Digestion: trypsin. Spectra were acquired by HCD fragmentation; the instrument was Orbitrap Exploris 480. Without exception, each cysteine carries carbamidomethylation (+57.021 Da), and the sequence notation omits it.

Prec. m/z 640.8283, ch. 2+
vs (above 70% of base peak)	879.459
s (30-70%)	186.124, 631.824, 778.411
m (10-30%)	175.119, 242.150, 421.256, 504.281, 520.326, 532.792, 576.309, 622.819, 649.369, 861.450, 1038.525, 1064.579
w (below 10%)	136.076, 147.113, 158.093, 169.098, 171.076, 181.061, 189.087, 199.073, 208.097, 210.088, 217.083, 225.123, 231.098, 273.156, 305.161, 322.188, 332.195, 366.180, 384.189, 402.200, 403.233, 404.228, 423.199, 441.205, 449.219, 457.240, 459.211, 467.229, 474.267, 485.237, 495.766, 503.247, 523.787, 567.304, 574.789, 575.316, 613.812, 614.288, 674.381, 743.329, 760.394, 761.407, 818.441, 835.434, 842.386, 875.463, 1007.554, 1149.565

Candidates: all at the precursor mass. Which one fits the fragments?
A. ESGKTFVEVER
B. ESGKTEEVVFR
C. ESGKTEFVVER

B, sequence ESGKTEEVVFR. Ion types: b and y; matched: 12 for A, 15 for B and 13 for C.

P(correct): 99%
Labelled peaks:
m/z 158.09: y1-NH3
m/z 175.12: y1
m/z 186.12: internal GK
m/z 189.09: a2
m/z 199.07: b2-H2O
m/z 217.08: b2
m/z 231.10: internal TE
m/z 273.16: internal SGK
m/z 305.16: y2-NH3
m/z 322.19: y2
m/z 384.19: b4-H2O
m/z 402.20: b4
m/z 404.23: y3-NH3
m/z 421.26: y3
m/z 459.21: internal TEEV
m/z 485.24: b5-H2O
m/z 495.77: y8-NH3++
m/z 503.25: b5
m/z 504.28: y8++
m/z 520.33: y4
m/z 523.79: y9-H2O++
m/z 532.79: y9++
m/z 567.30: y10-H2O++
m/z 576.31: y10++
m/z 631.82: precursor-H2O++
m/z 649.37: y5
m/z 743.33: b7-H2O
m/z 760.39: y6-H2O
m/z 778.41: y6
m/z 842.39: b8-H2O
m/z 861.45: y7-H2O
m/z 879.46: y7
m/z 1007.55: y8
m/z 1064.58: y9
Further peaks fit a co-eluting peptide: IQYGGSVTAANAK, charge 2, m/z 640.34; its peaks: y1 147.11, b2 242.15, y3 332.20, y4 403.23, y5 474.27, y6 575.32, y7 674.38, y9 818.44, y10 875.46, y11 1038.53